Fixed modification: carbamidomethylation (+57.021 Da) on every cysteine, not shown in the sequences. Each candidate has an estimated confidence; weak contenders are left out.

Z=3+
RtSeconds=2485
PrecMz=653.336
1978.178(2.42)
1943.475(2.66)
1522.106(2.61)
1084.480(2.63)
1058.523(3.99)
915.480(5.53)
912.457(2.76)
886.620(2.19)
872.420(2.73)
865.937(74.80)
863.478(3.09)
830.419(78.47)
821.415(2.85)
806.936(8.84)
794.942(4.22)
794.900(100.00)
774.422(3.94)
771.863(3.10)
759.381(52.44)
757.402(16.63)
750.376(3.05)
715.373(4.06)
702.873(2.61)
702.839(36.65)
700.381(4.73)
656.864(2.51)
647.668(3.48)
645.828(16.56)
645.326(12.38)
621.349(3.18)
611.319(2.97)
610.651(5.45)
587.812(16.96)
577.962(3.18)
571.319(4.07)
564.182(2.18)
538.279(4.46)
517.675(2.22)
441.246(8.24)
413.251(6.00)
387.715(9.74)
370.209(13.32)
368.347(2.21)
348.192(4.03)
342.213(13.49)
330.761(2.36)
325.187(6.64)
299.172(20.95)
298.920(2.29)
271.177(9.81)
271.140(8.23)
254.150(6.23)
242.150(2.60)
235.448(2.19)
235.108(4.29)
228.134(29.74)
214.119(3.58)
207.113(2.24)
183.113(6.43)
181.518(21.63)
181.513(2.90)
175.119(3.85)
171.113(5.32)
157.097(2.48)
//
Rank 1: AGVAAALDDVSVDREGSGLR
Certainty: secure, 99%
Not ruled out: none
Backbone bonds with an ion: 11 of 19
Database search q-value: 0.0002
Source protein: non-specific serine/threonine protein kinase (CHLRE_17g747397v5, A0A2K3CS51)
Taxon: Chlamydomonas reinhardtii
Measured neutral mass: 1956.986 Da
Order taken from the database: A1-G2, S11-D13, R14-L19
Marked peaks: 157.097 -> int GV, 171.113 -> int VA, 175.119 -> y1, 214.119 -> int AAA, 228.134 -> b3, 242.150 -> int VAA, 271.177 -> y2-NH3, 299.172 -> b4, 342.213 -> a5, 370.209 -> b5, 387.715 -> y7 2+, 413.251 -> a6, 441.246 -> b6, 538.279 -> y10 2+, 587.812 -> y11 2+, 610.651 -> y18 3+, 645.326 -> y12 2+, 645.828 -> y12 2+ isotope, 702.839 -> y13 2+, 750.376 -> y14-H2O 2+, 757.402 -> y7-NH3, 759.381 -> y14 2+, 774.422 -> y7, 794.900 -> y15 2+, 821.415 -> y16-H2O 2+, 830.419 -> y16 2+, 865.937 -> y17 2+, 872.420 -> y8-NH3, 1058.523 -> y10-NH3

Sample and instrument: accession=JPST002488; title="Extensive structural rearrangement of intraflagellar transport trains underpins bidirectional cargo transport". Taxonomy: Chlamydomonas reinhardtii. The sample: strain: CC-4422 (dhc1b-3, mt+); genotype: dhc1b-3 temperature-sensitive dynein-2 heavy chain mutant; material: cilia; treatment: 34 °C for 10 hours, in situ DSSO cross-linking; medium: Tris-acetate-phosphate (TAP); extract: DSSO cross-linked peptides, size exclusion chromatography fraction; fraction: SEC C4. The sample was digested using trypsin. The instrument was Orbitrap Eclipse.